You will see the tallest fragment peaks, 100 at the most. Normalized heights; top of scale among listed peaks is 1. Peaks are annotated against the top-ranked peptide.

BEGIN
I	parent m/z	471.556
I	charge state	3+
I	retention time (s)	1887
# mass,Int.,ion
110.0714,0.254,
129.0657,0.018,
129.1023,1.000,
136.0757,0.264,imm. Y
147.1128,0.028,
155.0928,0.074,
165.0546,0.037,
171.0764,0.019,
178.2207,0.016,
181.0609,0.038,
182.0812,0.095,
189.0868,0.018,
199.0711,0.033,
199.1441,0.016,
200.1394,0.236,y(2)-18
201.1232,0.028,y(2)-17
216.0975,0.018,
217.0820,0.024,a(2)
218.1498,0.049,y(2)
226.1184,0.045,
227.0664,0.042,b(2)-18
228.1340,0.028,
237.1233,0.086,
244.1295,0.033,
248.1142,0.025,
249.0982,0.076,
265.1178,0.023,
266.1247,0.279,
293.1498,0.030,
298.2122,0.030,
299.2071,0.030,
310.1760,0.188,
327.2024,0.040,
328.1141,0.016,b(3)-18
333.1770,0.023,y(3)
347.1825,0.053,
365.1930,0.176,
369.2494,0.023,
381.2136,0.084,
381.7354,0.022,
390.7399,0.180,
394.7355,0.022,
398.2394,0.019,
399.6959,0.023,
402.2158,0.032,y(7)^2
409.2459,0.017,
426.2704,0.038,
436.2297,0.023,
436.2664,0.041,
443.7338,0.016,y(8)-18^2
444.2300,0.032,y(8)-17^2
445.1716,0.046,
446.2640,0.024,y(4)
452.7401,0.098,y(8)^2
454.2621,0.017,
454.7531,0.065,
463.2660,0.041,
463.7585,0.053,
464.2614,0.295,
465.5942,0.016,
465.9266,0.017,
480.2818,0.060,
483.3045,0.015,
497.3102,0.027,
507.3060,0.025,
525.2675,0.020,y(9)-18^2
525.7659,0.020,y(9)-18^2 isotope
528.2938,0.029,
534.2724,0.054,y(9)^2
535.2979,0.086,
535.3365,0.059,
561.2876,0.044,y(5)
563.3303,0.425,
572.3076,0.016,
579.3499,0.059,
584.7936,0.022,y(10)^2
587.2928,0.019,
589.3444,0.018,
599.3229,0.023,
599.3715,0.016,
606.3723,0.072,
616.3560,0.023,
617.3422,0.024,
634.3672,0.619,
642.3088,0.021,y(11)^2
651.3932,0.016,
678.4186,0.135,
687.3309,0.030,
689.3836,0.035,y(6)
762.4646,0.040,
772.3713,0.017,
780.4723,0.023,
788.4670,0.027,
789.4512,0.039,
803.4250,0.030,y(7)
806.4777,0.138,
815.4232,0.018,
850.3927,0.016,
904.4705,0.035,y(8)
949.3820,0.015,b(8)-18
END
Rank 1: EDTYTNKDLDKA
Certainty: strong, 90%
Mods: none
Theoretical neutral mass: 1411.6467 Da
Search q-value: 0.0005
Source protein: Hydroxymethylglutaryl-CoA synthase, mitochondrial (HMGCS2, P54868)
Protein positions: 344-355
Residues the ladder does not order: K11-A12
Looks chimeric with: HQVVVAKY (2+, m/z 472.27): y(1) 182.0812, b(2) 266.1247, y(2) 310.1760, b(3) 365.1930, y(3) 381.2136, b(4) 464.2614, y(4) 480.2818, b(5) 563.3303, y(5) 579.3499, b(6) 634.3672, y(6) 678.4186, b(7) 762.4646, y(7) 806.4777

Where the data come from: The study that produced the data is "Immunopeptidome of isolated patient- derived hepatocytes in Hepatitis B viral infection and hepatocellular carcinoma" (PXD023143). The sample under study is from Homo sapiens. Recorded for this sample: extract: HLA-I bound peptides (immunoprecipitation). Was there a digestion step? No, the peptides were measured without protease treatment. The measurements used Orbitrap Fusion Lumos as the mass spectrometer and HCD for fragmentation.